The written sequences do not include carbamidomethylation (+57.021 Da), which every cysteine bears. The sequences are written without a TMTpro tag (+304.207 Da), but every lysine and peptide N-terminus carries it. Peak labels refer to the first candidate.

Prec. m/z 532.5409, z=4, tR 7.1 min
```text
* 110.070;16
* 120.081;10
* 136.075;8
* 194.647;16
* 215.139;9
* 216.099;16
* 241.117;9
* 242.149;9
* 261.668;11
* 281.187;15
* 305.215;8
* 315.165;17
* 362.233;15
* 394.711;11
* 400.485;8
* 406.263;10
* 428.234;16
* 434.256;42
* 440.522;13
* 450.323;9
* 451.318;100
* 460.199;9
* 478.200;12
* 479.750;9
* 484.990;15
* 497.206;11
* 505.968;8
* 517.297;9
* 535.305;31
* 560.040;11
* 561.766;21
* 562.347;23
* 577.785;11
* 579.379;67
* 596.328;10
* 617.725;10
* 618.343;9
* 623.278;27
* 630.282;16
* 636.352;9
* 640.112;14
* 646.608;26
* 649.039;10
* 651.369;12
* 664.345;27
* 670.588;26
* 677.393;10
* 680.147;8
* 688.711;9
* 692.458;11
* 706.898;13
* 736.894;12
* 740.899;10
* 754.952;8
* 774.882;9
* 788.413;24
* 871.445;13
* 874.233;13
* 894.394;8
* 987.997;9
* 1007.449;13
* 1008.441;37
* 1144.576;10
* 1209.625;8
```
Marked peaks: y(1) = 451.318, y(2) = 579.379, y(3) = 692.458, b(1) = 434.256, b(2) = 535.305, b(3) = 664.345, b(6) = 1008.441, y(2)-NH3 = 562.347, y(11)-NH3++ = 788.413, b(2)-H2O = 517.297, a(1) = 406.263, a(3) = 636.352, TNV internal = 315.165, tag ion = 305.215
Interpretation: ETENDDLTNVIQK
Estimated confidence: confident, 99%
Mods: only the fixed ones; Mass error: -0.3 ppm; Explained intensity: 41%; Protein: Importin-7 (IPO7, O95373); Protein's organism: Homo sapiens; Measured neutral mass: 2126.134 Da

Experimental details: Derived from Homo sapiens. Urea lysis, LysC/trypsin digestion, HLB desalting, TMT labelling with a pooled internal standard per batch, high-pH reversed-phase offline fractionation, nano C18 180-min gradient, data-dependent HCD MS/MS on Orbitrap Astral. Experimental condition: run type: fraction series; material: spinal cord tissue; extract: high-pH reversed-phase peptide fraction; fraction: 54. Protein cleavage by trypsin. Precursors were fragmented using HCD; instrument: Orbitrap Astral.